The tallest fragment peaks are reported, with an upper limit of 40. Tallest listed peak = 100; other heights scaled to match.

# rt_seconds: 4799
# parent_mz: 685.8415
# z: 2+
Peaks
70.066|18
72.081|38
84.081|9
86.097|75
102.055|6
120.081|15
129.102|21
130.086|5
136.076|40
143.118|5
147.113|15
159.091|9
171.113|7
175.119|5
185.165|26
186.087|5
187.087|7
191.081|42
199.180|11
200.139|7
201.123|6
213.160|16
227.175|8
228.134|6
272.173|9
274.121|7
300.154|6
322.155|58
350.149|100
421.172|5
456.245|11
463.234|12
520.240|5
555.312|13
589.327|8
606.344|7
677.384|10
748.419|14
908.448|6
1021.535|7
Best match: YWLC[Carbamidomethyl]AATASSIK (confident)
Share of listed intensity explained: 59%
Backbone bonds with an ion: 6 of 11
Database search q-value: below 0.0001
Stretches of unproven order: Y1-W2, T7-I11
Peaks accounted for:
- 84.081: immonium K-NH3
- 86.097: immonium L/I
- 129.102: y1-H2O
- 130.086: y1-NH3
- 136.076: immonium Y
- 147.113: y1
- 159.091: immonium W
- 201.123: int. SI
- 274.121: int. LC[Carbamidomethyl]
- 322.155: a2
- 350.149: b2
- 463.234: b3
- 606.344: y6
- 677.384: y7
- 748.419: y8
- 908.448: y9
- 1021.535: y10

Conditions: This sample is of Cryptococcus neoformans VNI origin. Recorded for this sample: strain: clinical isolate 2807 (VNI); material: cytoplasmic protein extract of yeast cells; medium: minimal medium. The digestion used trypsin. Instrument: Q Exactive HF.